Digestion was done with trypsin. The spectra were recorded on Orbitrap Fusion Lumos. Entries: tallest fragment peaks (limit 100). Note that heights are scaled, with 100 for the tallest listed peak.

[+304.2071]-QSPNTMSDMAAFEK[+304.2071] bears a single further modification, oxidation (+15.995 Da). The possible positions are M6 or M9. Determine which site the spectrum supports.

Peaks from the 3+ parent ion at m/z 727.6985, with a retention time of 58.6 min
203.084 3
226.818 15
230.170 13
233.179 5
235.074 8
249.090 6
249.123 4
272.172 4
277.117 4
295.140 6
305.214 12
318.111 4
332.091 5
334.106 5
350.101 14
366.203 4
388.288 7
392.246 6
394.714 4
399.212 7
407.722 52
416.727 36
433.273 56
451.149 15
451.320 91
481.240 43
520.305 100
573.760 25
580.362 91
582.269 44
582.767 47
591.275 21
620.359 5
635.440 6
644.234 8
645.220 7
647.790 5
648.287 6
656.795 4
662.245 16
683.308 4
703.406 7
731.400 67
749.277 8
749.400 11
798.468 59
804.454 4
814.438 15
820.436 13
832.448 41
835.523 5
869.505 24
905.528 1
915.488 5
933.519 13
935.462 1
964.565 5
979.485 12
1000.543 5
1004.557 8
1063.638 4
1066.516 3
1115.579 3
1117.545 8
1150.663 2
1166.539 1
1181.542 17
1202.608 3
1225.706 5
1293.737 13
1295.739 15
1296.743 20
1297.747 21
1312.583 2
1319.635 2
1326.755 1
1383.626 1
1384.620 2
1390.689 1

The modified site is M6, giving [+304.2071]-QSPNTM[+15.9949]SDMAAFEK[+304.2071]. The ions b(6) at 979.485, y(6) at 1000.543 and b(8) at 1181.542 fit M6 and not M9.

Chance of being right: 99%
Identified fragments: int(MA) = 203.084, int(M[+15.9949]S) = 235.074, int(TM[+15.9949]) = 249.090, int(FE-CO) = 249.123, int(FE) = 277.117, cleaved tag = 305.214, int(DMA) = 318.111, int(M[+15.9949]SD-H2O) = 332.091, int(SDM) = 334.106, int(M[+15.9949]SD) = 350.101, b(1) = 433.273, int(TM[+15.9949]SD) = 451.149, y(1) = 451.320, b(2) = 520.305, y(2) = 580.362, int(PNTM[+15.9949]SD) = 662.245, a(4) = 703.406, b(4) = 731.400, y(4) = 798.468, a(5) = 804.454, b(5)-H2O = 814.438, b(5) = 832.448, y(5) = 869.505, b(6)-CH4SO = 915.488, b(6) = 979.485, y(6) = 1000.543, b(7) = 1066.516, y(7) = 1115.579, b(8)-CH4SO = 1117.545, b(8) = 1181.542, y(8) = 1202.608, b(9) = 1312.583, b(10) = 1383.626, b(10) 13C = 1384.620
Apparently also in the isolation window: [+304.2071]-SVEEALAK[+304.2071] [z=2] - b(3) = 620.359, y(3) = 635.440, b(4) = 749.400, b(5) = 820.436, y(5) = 835.523, b(6) = 933.519, y(6) = 964.565, b(7) = 1004.557, y(7) = 1063.638